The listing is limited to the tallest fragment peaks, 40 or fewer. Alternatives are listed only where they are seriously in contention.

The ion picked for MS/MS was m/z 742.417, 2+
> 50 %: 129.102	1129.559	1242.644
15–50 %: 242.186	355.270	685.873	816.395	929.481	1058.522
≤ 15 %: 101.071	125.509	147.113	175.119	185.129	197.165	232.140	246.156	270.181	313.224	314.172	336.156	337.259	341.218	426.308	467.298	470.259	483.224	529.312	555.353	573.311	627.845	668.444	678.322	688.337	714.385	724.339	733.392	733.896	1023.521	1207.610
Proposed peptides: {"IKIAEIQDNNIGR": 0.99}
Mods: none | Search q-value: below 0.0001 | Source protein: Alkyl hydroperoxide reductase C (ahpC, A0A6N2WYC5) | Species: Bacteroides intestinalis
Annotated peaks: 175.119 y1, 232.140 y2, 573.311 y5, 688.337 y6, 816.395 y7, 929.481 y8, 1058.522 y9, 1129.559 y10, 1242.644 y11, 685.873 y12++, 242.186 b2, 355.270 b3, 426.308 b4, 555.353 b5, 336.156 y6-NH3++, 337.259 b3-H2O, 733.896 parent-NH3++, 185.129 internal IA, 313.224 internal KIA, 314.172 internal IAE, 101.071 imm. Q

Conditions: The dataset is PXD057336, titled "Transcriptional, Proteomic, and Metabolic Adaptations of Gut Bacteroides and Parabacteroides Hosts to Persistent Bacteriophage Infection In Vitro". Enzyme used for proteolysis: trypsin. Instrument: Orbitrap Exploris 480; fragmentation: HCD.